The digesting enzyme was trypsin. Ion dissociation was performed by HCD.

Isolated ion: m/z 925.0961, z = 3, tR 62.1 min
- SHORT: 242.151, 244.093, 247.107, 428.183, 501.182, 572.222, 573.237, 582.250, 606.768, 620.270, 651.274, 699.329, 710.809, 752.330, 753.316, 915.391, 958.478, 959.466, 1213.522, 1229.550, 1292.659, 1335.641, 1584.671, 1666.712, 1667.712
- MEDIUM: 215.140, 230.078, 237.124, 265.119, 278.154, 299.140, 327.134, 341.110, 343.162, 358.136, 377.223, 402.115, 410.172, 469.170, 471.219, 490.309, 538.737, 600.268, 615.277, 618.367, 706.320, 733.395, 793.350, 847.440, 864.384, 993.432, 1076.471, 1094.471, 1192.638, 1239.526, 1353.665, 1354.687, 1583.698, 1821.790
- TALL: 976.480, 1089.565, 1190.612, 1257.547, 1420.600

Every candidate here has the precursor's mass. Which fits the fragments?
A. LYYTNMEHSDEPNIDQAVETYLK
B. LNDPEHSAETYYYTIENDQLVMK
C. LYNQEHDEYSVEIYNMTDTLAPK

B = LNDPEHSAETYYYTIENDQLVMK. Totals of matched b and y ions: 2 for A, 19 for B and 0 for C.

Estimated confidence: 99%
Annotation: 215.140 int TI, 230.078 int ND, 237.124 int TY-CO, 242.151 int QL, 244.093 int EN, 247.107 int TY-H2O, 265.119 int TY, 278.154 y2, 299.140 int YY-CO, 327.134 int YY, 343.162 b3, 358.136 int NDQ, 377.223 y3, 410.172 int TYY-H2O, 428.183 int TYY, 471.219 int NDQL, 490.309 y4, 538.737 b10-H2O^2, 618.367 y5, 620.270 b11-H2O^2, 651.274 int PEHSAE, 706.320 b6, 710.809 b12^2, 733.395 y6, 793.350 b7, 847.440 y7, 864.384 b8, 958.478 y8-H2O, 959.466 y8-NH3, 976.480 y8, 993.432 b9, 1076.471 b10-H2O, 1089.565 y9, 1094.471 b10, 1190.612 y10, 1229.550 a11, 1239.526 b11-H2O, 1257.547 b11, 1353.665 y11, 1420.600 b12, 1666.712 b14-H2O, 1667.712 b14-NH3